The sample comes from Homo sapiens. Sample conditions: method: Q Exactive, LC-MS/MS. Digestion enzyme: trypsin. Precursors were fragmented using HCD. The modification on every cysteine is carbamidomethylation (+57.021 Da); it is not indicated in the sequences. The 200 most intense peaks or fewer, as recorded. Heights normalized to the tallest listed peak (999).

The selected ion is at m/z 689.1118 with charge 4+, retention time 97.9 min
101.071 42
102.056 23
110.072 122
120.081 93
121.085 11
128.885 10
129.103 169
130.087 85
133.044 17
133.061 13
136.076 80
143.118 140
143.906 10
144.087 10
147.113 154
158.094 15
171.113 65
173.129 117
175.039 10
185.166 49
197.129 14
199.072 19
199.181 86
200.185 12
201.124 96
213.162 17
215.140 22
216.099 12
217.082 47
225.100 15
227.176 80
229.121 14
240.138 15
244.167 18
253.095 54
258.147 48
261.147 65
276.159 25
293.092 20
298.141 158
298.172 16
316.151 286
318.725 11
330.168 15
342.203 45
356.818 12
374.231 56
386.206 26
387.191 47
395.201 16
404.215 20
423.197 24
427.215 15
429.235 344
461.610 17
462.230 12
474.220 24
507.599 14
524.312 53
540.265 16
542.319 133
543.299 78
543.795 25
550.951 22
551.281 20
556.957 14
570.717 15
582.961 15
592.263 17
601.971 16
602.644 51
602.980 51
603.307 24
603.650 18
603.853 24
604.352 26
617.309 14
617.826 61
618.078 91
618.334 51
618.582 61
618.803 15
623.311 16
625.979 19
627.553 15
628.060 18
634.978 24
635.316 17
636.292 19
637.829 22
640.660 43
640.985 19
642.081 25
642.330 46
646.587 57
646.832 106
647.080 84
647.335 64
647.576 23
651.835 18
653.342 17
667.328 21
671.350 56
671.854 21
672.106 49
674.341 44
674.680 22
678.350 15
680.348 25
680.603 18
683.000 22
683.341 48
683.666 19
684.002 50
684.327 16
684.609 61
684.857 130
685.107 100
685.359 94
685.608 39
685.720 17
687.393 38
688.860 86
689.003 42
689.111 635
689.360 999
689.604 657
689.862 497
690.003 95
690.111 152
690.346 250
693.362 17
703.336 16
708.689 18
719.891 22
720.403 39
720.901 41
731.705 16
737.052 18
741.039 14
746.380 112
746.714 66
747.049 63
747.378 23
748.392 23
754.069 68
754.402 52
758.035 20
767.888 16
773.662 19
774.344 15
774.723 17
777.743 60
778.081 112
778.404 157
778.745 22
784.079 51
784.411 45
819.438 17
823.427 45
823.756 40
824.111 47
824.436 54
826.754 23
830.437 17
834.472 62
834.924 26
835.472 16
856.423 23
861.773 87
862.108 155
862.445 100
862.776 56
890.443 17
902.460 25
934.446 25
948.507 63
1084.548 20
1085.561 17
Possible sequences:
* AVDHATNRTQFGEKIHNFGLIQEK	0.99
PTMs: none; Elemental formula: C121H189N37O37; Theoretical neutral mass: 2752.4045 Da; Precursor mass error: +4.9 ppm; Cleavages seen: 16 of 23; From protein: Very long-chain specific acyl-CoA dehydrogenase, mitochondrial (ACADVL, P49748); Residues: 359-382; Species: Homo sapiens; Neutral mass: 2752.418 Da
Ions assigned: 147.113 y1 | 276.159 y2 | 404.215 y3 | 687.393 y6 | 834.472 y7 | 948.507 y8 | 543.299 y9++ | 830.437 y14++ | 754.069 y19+++ | 777.743 y20+++ | 823.427 y21+++ | 617.826 y21++++ | 861.773 y22+++ | 646.587 y22++++ | 671.350 y23++++ | 171.113 b2 | 423.197 b4 | 298.141 b6++ | 834.924 b15++ | 556.957 b15+++ | 602.644 b16+++ | 640.660 b17+++ | 708.689 b19+++ | 746.380 b20+++ | 784.079 b21+++ | 826.754 b22+++ | 129.103 y1-H2O | 130.087 y1-NH3 | 386.206 y3-H2O | 387.191 y3-NH3 | 719.891 y12-NH3++ | 748.392 y13-NH3++ | 143.118 a2 | 258.147 a3 | 684.609 precursor-H2O++++ | 684.857 precursor-NH3++++ | 689.111 precursor++++ | 101.071 imm Q | 102.056 imm E | 110.072 imm H | 120.081 imm F | 121.085 imm F iso1 | 543.795 y9++ iso1 | 602.980 b16+++ iso1 | 618.078 y21++++ iso1 | 618.334 y21++++ iso2 | 618.582 y21++++ iso3 | 646.832 y22++++ iso1 | 647.080 y22++++ iso2 | 647.335 y22++++ iso3 | 685.107 precursor-NH3++++ iso1 | 685.359 precursor-NH3++++ iso2 | 685.608 precursor-NH3++++ iso3 | 689.360 precursor++++ iso1 | 746.714 b20+++ iso1 | 747.049 b20+++ iso2 | 747.378 b20+++ iso3 | 754.402 y19+++ iso1 | 778.081 y20+++ iso1 | 784.411 b21+++ iso1 | 823.756 y21+++ iso1 | 835.472 y7 iso1 | 862.108 y22+++ iso1 | 862.445 y22+++ iso2 | 862.776 y22+++ iso3